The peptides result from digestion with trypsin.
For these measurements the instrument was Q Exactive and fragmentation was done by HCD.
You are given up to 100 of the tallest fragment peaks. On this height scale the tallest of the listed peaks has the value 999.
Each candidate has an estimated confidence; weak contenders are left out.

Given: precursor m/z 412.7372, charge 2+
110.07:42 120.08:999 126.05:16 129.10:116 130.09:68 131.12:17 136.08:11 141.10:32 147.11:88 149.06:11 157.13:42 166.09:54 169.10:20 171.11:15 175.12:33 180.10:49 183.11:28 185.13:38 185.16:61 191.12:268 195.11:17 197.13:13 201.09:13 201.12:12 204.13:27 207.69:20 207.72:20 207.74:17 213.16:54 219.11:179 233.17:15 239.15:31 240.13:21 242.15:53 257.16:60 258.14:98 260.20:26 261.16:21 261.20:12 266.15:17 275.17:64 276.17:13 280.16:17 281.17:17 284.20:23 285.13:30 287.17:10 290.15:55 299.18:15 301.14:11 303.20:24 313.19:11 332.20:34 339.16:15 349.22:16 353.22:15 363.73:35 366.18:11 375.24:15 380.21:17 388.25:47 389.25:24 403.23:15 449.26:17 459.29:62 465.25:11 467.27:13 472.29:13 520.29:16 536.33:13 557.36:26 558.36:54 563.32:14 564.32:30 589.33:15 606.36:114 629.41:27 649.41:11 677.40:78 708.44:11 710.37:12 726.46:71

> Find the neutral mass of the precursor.
823.460 Da; that is (m/z − 1.00728) times 2.

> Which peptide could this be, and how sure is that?
FAFALQK
Assignment confidence: high
Next best: none close

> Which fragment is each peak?
147.11: y1
275.17: y2
388.25: y3
459.29: y4
606.36: y5
677.40: y6
219.11: b2
366.18: b3
129.10: y1-H2O
130.09: y1-NH3
257.16: y2-H2O
258.14: y2-NH3
589.33: y5-NH3
191.12: a2
157.13: int. AL-CO
185.13: int. AL
242.15: int. LQ
290.15: int. AFA
313.19: int. ALQ
332.20: int. FAL
403.23: int. AFAL
120.08: immonium F

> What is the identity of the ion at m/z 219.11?
m/z: 219.11 | Ion: b2 | Description: the first 2 residues (FA), charge 1+

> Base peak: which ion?
The peak at m/z 120.08 comes from immonium F, that is, the immonium ion of phenylalanine.

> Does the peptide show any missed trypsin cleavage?
No site was missed.